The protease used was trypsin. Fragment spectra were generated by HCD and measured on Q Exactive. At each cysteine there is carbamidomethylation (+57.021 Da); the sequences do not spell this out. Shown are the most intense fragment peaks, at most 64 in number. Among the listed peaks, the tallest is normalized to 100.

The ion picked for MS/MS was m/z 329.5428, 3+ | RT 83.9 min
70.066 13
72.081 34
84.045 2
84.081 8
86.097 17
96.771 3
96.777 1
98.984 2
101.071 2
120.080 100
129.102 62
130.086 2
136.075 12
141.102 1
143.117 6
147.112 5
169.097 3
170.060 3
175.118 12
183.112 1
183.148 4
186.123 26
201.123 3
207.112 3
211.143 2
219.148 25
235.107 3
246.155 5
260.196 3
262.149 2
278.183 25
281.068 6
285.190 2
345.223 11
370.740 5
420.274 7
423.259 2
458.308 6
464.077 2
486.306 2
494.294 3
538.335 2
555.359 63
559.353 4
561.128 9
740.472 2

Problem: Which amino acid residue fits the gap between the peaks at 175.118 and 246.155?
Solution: The two peaks differ by 71.037; this matches alanine (A), residue mass 71.037.

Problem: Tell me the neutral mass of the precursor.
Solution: 985.607 Da, found by subtracting 1.00728 from the m/z and multiplying the difference by 3.

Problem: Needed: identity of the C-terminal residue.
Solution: Residue: arginine (R).

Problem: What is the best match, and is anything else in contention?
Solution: FVGKPLVAR
Match probability: 0.99

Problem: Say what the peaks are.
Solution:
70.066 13 imm. P
72.081 34 imm. V
84.045 2 n/a
84.081 8 imm. K-NH3
86.097 17 imm. L/I
96.771 3 n/a
96.777 1 n/a
98.984 2 n/a
101.071 2 n/a
120.080 100 imm. F
129.102 62 n/a
130.086 2 n/a
136.075 12 n/a
141.102 1 n/a
143.117 6 n/a
147.112 5 n/a
169.097 3 n/a
170.060 3 n/a
175.118 12 y1
183.112 1 n/a
183.148 4 PL-CO internal
186.123 26 GK internal
201.123 3 n/a
207.112 3 n/a
211.143 2 PL internal
219.148 25 a2
235.107 3 n/a
246.155 5 y2
260.196 3 n/a
262.149 2 n/a
278.183 25 y5++
281.068 6 n/a
285.190 2 VGK internal
345.223 11 y3
370.740 5 y7++
420.274 7 y8++
423.259 2 n/a
458.308 6 y4
464.077 2 n/a
486.306 2 n/a
494.294 3 n/a
538.335 2 y5-NH3
555.359 63 y5
559.353 4 n/a
561.128 9 n/a
740.472 2 y7